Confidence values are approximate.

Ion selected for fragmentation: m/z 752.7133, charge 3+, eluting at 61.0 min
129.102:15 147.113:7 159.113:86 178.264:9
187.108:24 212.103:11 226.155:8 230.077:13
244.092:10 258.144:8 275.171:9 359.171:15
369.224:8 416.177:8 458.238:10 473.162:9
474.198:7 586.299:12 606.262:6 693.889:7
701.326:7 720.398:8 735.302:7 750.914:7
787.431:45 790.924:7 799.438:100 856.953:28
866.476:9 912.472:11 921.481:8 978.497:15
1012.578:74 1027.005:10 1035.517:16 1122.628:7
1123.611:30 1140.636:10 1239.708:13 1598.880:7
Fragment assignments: y1 = 147.11, y2 = 275.17, y7 = 787.43, y9 = 1012.58, y10 = 1140.64, y11 = 1239.71, y12 2+ = 693.89, y13 2+ = 750.91, y14 2+ = 799.44, y15 2+ = 856.95, y17 2+ = 978.50, y18 2+ = 1035.52, b2 = 187.11, b4 = 416.18, y1-H2O = 129.10, y2-NH3 = 258.14, y10-H2O = 1122.63, y10-NH3 = 1123.61, y14-NH3 2+ = 790.92, y16-NH3 2+ = 912.47, y18-NH3 2+ = 1027.01, a2 = 159.11, int PN = 212.10, int PK = 226.16, int ND = 230.08, int DQ = 244.09, int PNF = 359.17, int PNFV = 458.24, int NDQD = 473.16, int DPNF = 474.20, int PNFVQ = 586.30
Possible sequences:
  SVNDQDPNFVQPKPTNSLQK (confidence 99%)
Elemental formula: C97H154N28O34; Backbone bonds with an ion: 13 of 19; Organism: Saccharomyces cerevisiae; Order not shown by the fragments: S1-V2, P12-K13, P14-L18

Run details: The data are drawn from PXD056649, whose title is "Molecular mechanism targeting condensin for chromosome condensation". The sample was prepared from Saccharomyces cerevisiae. Experimental condition: material: recombinant full-length Sgo1 with condensin holo-complex; treatment: BS3 crosslinking; extract: gel band, GluC then trypsin digest. The peptides come from proteins digested with trypsin. Instrument: Orbitrap Fusion Lumos.